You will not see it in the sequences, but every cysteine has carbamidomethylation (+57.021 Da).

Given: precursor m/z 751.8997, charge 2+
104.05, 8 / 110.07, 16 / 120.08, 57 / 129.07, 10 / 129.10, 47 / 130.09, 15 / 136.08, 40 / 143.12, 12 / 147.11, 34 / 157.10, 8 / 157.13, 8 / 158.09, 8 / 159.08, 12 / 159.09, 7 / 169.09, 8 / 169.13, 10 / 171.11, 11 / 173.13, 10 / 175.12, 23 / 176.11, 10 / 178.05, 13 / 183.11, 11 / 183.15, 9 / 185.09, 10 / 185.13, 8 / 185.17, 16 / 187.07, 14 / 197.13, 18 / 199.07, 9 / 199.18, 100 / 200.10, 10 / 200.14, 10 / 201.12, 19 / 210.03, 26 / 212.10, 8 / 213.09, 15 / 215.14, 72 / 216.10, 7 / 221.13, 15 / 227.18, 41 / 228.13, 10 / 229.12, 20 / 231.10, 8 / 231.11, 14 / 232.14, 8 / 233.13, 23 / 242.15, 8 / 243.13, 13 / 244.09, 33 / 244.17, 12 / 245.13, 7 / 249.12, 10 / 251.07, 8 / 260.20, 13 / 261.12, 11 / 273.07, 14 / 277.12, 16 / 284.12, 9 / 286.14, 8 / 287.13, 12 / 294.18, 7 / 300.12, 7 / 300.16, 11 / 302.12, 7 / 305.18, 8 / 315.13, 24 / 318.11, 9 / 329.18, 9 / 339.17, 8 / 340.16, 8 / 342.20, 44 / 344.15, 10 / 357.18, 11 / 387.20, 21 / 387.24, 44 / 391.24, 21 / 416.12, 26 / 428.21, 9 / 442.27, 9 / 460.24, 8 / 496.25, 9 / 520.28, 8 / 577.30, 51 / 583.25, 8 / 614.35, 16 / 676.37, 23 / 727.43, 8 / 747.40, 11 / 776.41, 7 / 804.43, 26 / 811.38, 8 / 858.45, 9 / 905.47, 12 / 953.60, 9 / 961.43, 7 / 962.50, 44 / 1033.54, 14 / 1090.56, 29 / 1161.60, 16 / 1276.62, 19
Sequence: ILDAGAGTGGIGEMLK
Probability: 99%
Competing matches: -
Molecular formula: C64H111N17O22S; Bonds covered: 13 of 15; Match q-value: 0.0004; Order taken from the database: G10-I11
Annotation: {"104.05": "immonium M", "129.10": "y1-H2O", "130.09": "y1-NH3", "147.11": "y1", "199.18": "a2", "200.10": "internal AGA", "216.10": "internal GTG", "227.18": "b2", "228.13": "internal GGI", "244.09": "internal DAG", "260.20": "y2", "287.13": "internal GAGT", "300.16": "internal LDA", "315.13": "internal DAGA", "318.11": "internal GEM", "329.18": "internal TGGI", "342.20": "b3", "357.18": "internal LDAG", "391.24": "y3", "520.28": "y4", "577.30": "y5", "747.40": "y7", "804.43": "y8", "905.47": "y9", "962.50": "y10", "1033.54": "y11", "1090.56": "y12", "1161.60": "y13", "1276.62": "y14"}

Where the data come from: Sample details: organism: Montipora capitata; material: coral tissue and skeletal matrix. Enzymatic digestion was performed using trypsin. For these measurements the instrument was Q Exactive and fragmentation was done by HCD.